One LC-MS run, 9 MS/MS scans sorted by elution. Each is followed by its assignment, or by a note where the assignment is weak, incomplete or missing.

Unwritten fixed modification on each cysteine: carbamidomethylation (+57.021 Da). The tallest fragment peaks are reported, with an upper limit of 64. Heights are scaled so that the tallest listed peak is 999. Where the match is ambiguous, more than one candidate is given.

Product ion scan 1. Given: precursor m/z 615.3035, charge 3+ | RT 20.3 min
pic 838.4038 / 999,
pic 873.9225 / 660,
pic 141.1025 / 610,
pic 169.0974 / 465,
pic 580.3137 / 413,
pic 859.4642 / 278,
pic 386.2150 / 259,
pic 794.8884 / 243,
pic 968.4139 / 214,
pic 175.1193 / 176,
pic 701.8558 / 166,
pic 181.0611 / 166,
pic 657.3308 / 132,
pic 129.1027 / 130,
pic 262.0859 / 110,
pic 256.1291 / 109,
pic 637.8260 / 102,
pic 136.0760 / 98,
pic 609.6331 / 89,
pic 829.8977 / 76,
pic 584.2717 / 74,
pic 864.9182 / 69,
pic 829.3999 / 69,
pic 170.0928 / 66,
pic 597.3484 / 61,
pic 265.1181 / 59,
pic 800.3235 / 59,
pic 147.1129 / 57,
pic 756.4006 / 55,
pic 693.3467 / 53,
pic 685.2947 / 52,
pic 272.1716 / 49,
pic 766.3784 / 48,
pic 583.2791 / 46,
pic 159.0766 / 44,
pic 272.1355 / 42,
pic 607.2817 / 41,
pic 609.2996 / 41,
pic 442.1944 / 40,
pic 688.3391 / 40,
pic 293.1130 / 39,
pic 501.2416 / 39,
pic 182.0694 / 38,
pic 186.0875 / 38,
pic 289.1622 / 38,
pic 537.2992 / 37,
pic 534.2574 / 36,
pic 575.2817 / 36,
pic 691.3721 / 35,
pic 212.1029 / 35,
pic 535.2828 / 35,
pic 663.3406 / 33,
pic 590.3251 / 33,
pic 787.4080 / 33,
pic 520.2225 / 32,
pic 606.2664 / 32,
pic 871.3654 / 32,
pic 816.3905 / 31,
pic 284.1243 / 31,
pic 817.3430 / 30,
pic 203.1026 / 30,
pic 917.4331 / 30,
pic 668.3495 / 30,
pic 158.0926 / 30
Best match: not identified
Some peaks fit a peptide that may have been co-isolated: TRKPNPGSSCVGVDPNR, charge 3, m/z 614.31; its peaks: y1 175.1193, y2 289.1622, y3 386.2150, y4 501.2416, b5 597.3484, y6 657.3308, y7 756.4006

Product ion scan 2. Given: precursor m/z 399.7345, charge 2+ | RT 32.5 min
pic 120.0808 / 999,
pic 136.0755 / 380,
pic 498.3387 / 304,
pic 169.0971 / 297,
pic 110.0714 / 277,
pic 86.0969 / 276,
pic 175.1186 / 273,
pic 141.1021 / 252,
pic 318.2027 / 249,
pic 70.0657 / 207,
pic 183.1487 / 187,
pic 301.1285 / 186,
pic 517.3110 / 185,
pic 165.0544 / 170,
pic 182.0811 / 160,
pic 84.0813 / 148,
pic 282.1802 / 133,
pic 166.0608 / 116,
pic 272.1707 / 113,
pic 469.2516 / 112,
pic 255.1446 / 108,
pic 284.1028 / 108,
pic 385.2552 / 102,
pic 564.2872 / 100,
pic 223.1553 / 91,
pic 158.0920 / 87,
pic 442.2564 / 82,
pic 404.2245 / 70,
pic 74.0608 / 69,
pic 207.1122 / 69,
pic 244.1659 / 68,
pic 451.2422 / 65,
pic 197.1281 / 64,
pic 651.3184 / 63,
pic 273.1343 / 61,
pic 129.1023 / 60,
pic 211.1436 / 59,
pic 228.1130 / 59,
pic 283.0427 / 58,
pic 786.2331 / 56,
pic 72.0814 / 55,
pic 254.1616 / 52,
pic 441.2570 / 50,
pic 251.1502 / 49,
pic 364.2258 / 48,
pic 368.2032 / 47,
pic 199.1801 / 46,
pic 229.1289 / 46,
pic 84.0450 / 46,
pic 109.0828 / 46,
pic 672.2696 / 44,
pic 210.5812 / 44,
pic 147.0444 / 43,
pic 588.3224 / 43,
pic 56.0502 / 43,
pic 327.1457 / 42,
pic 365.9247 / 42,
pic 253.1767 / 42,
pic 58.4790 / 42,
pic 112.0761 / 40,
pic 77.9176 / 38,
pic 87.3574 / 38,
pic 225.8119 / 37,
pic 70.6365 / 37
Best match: not identified

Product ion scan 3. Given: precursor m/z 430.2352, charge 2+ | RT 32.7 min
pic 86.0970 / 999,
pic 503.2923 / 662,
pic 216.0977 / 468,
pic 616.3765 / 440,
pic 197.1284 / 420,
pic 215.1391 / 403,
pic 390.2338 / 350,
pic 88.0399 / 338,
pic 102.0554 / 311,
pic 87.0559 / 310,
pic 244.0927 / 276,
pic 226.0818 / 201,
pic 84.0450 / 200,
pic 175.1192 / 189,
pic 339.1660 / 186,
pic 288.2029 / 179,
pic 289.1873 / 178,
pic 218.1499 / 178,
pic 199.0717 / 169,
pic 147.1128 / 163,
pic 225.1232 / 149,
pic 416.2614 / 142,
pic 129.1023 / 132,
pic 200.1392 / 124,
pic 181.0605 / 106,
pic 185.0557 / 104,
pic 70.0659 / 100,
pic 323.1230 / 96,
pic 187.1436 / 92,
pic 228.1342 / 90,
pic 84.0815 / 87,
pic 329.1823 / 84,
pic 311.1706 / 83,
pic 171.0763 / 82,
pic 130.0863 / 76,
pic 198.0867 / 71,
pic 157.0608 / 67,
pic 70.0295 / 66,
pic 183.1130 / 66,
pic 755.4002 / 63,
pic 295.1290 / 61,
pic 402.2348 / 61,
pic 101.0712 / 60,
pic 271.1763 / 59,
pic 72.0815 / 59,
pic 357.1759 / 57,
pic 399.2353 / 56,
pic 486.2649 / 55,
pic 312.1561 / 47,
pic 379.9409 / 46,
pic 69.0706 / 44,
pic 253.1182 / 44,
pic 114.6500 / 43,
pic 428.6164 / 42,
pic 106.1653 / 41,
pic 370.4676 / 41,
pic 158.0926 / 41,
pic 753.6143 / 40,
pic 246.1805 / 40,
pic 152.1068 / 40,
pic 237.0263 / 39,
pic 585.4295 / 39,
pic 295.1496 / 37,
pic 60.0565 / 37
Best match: NELSQLR 85%
Chemical formula: C35H62N12O13; Precursor error: -0.1 ppm
Fragment ions:
175.1192  y1
288.2029  y2
416.2614  y3
503.2923  y4
616.3765  y5
244.0927  b2
357.1759  b3
158.0926  y1-NH3
271.1763  y2-NH3
399.2353  y3-NH3
486.2649  y4-NH3
226.0818  b2-H2O
339.1660  b3-H2O
87.0559  a1
216.0977  a2
329.1823  a3
84.0450  imm(E-H2O)
86.0970  imm(L/I)
101.0712  imm(Q)
102.0554  imm(E)

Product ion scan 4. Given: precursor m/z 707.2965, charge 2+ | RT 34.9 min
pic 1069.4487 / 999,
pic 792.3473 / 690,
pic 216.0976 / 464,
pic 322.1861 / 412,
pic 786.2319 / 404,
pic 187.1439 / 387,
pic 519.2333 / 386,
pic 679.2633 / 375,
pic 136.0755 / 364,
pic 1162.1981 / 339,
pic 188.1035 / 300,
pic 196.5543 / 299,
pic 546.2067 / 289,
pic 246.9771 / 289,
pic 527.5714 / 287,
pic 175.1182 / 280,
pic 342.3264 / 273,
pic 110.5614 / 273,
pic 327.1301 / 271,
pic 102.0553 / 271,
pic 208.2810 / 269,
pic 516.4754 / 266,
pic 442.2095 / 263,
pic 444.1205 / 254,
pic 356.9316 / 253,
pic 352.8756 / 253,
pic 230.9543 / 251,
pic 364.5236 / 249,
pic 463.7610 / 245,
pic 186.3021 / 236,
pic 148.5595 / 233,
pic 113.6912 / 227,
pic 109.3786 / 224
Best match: NTEGGYLCSCPR 98%
Chemical formula: C56H88N18O21S2; Precursor error: -2.0 ppm; From protein: Fibrillin-1 (FBN1, A0A671W8Z4); Residues: 2453-2464
Fragment ions:
175.1182  y1
519.2333  y4
679.2633  y5
792.3473  y6
1069.4487  y9
216.0976  b2
327.1301  b3-H2O
188.1035  a2
102.0553  imm(E)
136.0755  imm(Y)

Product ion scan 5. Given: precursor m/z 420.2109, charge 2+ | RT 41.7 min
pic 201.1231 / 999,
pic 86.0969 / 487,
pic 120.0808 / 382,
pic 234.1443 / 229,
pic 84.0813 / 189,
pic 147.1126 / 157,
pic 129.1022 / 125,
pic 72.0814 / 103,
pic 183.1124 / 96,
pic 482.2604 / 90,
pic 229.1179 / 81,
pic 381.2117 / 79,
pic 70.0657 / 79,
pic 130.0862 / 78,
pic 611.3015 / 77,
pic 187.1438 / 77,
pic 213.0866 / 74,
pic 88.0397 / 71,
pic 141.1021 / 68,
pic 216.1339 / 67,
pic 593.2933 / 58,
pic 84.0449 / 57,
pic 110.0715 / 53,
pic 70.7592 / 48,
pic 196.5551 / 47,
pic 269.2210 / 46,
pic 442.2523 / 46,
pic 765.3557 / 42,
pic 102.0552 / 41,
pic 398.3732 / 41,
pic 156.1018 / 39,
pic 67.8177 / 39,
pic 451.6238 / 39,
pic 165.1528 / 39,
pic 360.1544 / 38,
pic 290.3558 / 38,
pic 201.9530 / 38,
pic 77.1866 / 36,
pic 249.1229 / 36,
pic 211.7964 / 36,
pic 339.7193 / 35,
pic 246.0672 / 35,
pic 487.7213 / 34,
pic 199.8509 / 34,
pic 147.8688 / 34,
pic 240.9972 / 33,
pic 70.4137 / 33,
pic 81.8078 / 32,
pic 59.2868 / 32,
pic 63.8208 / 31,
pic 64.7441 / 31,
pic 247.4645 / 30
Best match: DLETFSK 90%
Chemical formula: C37H58N8O14; Precursor error: -0.0 ppm; From protein: Protein disulfide-isomerase (LOC115582785, A0A671XCS0); Residues: 498-504
Fragment ions:
147.1126  y1
234.1443  y2
381.2117  y3
482.2604  y4
611.3015  y5
229.1179  b2
129.1022  y1-H2O
130.0862  y1-NH3
216.1339  y2-H2O
593.2933  y5-H2O
88.0397  a1
201.1231  a2
249.1229  internal TF
84.0449  imm(E-H2O)
84.0813  imm(K-NH3)
86.0969  imm(L/I)
102.0552  imm(E)
120.0808  imm(F)

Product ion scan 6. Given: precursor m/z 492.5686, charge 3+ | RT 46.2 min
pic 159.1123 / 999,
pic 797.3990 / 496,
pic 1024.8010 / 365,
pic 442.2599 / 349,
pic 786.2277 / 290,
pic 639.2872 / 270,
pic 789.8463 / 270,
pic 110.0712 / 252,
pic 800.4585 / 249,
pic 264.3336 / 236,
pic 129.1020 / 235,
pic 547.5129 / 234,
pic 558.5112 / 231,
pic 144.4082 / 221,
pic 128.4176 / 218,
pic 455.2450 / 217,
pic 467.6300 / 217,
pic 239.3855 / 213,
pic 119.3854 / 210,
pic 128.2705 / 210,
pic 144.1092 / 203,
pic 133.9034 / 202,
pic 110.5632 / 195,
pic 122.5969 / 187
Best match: unidentified

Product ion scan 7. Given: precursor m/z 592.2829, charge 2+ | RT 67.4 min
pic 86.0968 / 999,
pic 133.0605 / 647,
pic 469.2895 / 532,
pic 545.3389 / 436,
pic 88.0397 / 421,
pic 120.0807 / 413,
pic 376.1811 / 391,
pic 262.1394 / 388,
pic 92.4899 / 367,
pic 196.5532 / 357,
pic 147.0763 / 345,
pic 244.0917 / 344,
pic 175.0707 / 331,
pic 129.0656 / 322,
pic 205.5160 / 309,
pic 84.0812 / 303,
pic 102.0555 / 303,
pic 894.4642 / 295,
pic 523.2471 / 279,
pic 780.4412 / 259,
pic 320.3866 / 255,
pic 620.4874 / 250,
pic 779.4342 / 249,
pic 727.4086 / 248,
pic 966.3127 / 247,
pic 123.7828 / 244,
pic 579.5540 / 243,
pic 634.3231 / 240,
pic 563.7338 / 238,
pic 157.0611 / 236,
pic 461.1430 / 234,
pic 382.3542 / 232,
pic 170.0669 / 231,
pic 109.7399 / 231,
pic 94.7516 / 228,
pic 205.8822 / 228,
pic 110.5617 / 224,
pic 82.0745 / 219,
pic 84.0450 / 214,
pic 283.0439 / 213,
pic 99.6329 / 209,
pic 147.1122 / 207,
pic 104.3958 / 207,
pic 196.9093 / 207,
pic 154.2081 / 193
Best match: SSDDSFTGLVR 75%
Fragment ions:
545.3389  y5
779.4342  y7
894.4642  y8
175.0707  b2
157.0611  b2-H2O
147.0763  a2
86.0968  imm(L/I)
88.0397  imm(D)
120.0807  imm(F)

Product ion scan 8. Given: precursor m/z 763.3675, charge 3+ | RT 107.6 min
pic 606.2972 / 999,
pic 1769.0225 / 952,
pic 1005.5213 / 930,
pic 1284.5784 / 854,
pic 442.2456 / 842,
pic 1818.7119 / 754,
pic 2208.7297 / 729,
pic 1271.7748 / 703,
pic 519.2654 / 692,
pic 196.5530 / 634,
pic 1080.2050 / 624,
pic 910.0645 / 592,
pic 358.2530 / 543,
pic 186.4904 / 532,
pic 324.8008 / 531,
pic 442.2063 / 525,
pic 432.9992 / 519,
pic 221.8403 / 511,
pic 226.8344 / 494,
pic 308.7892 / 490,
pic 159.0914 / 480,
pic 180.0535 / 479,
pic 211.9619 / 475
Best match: not identified

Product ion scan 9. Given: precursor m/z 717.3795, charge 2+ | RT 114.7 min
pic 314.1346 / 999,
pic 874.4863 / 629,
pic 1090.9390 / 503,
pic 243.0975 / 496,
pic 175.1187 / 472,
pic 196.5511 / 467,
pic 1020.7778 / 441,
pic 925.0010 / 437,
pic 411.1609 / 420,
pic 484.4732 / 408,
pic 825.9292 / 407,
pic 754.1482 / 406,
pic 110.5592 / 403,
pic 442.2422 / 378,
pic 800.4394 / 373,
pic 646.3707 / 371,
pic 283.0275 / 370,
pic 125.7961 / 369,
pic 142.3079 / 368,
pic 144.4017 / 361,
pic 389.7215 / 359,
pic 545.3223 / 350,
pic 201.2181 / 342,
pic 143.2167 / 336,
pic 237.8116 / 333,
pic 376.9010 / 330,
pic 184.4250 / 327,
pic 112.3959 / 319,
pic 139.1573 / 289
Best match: not identified

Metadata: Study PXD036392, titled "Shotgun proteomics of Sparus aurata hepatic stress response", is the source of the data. organism=Sparus aurata. The sample: material: liver; trial: net handling; time: 45 days. Digest: trypsin. Instrument of acquisition: Q Exactive.